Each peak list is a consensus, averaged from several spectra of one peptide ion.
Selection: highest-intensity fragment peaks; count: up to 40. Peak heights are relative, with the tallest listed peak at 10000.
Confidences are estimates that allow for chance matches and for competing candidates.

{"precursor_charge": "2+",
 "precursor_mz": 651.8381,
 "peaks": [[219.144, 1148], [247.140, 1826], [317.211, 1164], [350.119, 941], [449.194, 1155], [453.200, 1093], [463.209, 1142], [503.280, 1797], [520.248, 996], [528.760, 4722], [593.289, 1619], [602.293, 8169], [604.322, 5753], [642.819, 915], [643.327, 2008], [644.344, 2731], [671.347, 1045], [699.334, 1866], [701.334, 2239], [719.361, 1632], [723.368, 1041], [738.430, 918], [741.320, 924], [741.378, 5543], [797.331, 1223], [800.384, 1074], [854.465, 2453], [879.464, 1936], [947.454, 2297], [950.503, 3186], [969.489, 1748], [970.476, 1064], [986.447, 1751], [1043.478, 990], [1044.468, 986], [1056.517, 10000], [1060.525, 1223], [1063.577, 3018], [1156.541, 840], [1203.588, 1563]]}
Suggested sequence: VFSDLHTADGLK (prob. 99%)
Fragment annotation: a2 at 219.144; b2 at 247.140; y3 at 317.211; b4 at 449.194; SDLH internal at 453.200; FSDL internal at 463.209; y5 at 503.280; y10-NH3(2+) at 520.248; y10(2+) at 528.760; y11-H2O(2+) at 593.289; y11(2+) at 602.293; y6 at 604.322; p-H2O(2+) at 642.819; p-NH3(2+) at 643.327; a6 at 671.347; b6 at 699.334; y7-H2O at 723.368; y7 at 741.378; b7 at 800.384; y8 at 854.465; y9 at 969.489; y9 13C at 970.476; b9 at 986.447; b10 at 1043.478; b10 13C at 1044.468; y10 at 1056.517; b11 at 1156.541; y11 at 1203.588

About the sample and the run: Source species: Zea mays. Ions fragmented via CID.